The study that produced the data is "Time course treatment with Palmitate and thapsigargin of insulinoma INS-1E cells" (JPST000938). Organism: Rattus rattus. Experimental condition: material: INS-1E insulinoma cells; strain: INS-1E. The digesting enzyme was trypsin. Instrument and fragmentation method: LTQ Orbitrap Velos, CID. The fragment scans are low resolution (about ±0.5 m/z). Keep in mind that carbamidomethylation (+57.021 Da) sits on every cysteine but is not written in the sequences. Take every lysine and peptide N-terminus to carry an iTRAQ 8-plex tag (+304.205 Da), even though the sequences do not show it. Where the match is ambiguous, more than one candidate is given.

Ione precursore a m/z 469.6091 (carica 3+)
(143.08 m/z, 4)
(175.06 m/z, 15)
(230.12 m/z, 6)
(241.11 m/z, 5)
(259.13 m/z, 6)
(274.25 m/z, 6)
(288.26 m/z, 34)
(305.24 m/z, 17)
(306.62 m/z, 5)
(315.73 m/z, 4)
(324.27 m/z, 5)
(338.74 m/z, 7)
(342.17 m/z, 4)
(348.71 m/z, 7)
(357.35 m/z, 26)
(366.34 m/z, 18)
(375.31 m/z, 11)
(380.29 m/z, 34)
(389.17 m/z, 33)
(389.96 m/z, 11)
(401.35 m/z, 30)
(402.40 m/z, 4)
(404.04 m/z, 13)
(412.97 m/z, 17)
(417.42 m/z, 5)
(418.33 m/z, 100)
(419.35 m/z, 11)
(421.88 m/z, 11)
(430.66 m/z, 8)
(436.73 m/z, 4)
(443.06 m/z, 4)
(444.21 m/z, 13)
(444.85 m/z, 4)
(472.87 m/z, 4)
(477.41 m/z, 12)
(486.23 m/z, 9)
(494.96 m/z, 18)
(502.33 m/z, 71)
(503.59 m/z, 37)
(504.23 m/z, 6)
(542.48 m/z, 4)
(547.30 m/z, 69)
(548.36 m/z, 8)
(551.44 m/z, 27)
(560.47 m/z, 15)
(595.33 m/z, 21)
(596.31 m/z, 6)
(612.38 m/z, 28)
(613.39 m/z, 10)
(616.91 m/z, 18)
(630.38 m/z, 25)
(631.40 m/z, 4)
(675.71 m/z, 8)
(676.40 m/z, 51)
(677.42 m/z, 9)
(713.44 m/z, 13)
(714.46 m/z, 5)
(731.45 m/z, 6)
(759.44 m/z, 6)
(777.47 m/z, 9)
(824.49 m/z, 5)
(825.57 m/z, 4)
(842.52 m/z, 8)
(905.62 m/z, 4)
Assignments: y(1) at 175.06; y(2) at 288.26; y(3) at 401.35; y(4) at 502.33; y(5) at 630.38; y(5)^2 at 315.73; y(6) at 731.45; y(6)^2 at 366.34; y(7)^2 at 430.66; b(1) at 418.33; b(2) at 547.30; b(3) at 676.40; b(4) at 777.47; b(4)^2 at 389.17; b(5) at 905.62; b(6)^2 at 503.59; b(7)^2 at 560.47; b(8)^2 at 616.91; y(5)-H2O at 612.38; y(6)-H2O at 713.44; y(6)-H2O^2 at 357.35; y(7)-H2O at 842.52; y(7)-H2O^2 at 421.88; y(8)-H2O^2 at 486.23; b(4)-H2O at 759.44; b(4)-H2O^2 at 380.29; b(5)-H2O^2 at 444.21; b(6)-H2O^2 at 494.96; b(7)-H2O^2 at 551.44; y(3)+i at 402.40; b(1)+i at 419.35; b(2)+i at 548.36; y(5)-H2O+i at 613.39; y(5)+i at 631.40; b(3)+i at 677.42
Likeliest peptide: LEETQTLLR
Certainty: 99%
Modifications: only the fixed ones
Mass error: -2.0 ppm
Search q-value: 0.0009